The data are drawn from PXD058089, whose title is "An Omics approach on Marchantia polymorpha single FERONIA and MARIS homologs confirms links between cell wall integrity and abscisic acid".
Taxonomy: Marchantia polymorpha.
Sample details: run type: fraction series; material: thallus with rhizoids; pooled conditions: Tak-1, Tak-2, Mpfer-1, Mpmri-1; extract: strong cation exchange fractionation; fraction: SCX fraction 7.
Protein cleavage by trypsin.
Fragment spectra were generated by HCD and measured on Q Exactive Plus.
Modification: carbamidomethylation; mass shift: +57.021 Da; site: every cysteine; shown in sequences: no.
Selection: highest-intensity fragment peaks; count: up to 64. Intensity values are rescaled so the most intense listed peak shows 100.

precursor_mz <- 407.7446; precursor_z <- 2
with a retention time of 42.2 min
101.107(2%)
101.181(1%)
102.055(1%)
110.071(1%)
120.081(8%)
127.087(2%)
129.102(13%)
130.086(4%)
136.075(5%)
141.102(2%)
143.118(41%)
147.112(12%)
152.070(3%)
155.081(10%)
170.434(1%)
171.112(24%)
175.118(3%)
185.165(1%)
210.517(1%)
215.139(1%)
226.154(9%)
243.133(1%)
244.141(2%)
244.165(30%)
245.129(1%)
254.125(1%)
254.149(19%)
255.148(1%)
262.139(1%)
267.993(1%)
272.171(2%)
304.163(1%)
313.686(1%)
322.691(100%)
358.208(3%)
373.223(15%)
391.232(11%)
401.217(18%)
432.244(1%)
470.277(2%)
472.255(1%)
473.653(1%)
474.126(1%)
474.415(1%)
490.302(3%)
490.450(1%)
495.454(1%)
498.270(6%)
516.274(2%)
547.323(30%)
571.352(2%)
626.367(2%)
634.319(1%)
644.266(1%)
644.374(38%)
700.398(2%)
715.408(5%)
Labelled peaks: 147.112 (y1 +K), 244.165 (y2 +P), 391.232 (y3 +F), 490.302 (y4 +V), 547.323 (y5 +G), 644.374 (y6 +P), 322.691 (y6^2), 715.408 (y7 +A), 358.208 (y7^2), 171.112 (b2 +VA), 129.102 (y1-18), 130.086 (y1-17), 226.154 (y2-18), 373.223 (y3-18), 143.118 (a2), 127.087 (int(PG-28)), 155.081 (int(PG)), 245.129 (int(FP)), 254.149 (int(PGV)), 304.163 (int(GVF)), 401.217 (int(PGVF)), 498.270 (int(PGVFP)), 101.107 (immonium K), 120.081 (immonium F)
Hits:
- VAPGVFPK, probability 0.99
Mods: none
Calculated mass: 813.4749 Da
Residues whose order the peaks leave open: none